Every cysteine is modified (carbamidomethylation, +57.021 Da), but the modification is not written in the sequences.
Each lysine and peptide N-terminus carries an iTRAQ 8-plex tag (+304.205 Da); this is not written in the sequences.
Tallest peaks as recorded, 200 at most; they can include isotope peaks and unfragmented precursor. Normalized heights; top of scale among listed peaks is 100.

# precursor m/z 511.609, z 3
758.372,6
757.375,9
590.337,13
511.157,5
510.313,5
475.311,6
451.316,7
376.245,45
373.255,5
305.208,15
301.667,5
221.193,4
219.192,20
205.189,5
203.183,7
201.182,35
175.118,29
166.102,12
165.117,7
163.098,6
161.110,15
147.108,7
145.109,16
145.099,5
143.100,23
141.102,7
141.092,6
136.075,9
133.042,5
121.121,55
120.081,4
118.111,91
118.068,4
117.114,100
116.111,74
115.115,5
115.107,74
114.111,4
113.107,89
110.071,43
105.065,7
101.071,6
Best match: AVDSVSCHVVR [near certain, 99%]
Mods: only the fixed ones
Monoisotopic mass: 1531.8084 Da
Explained intensity: 75%
Bonds covered: 6 of 10
Protein match: GH07855p (anon-WO0140519.78, Q7K2U6)
Taxon: Drosophila melanogaster
Neutral mass: 1531.805 Da
What each peak is: reporter = 117.11, reporter = 118.11, reporter = 113.11, reporter = 116.11, reporter = 115.11, reporter = 121.12, b(1) = 376.25, imm. H = 110.07, y(1) = 175.12, tag ion = 305.21, b(3) = 590.34, y(6) = 757.38, b(2) = 475.31, y(6) isotope = 758.37, imm. C(cam) = 133.04, reporter = 115.12, y(3) = 373.26, reporter = 114.11

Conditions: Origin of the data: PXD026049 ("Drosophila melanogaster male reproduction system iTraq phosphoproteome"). The sample under study is from Drosophila melanogaster. Digestion protease: trypsin. Spectra from Q Exactive HF, fragmentation method HCD.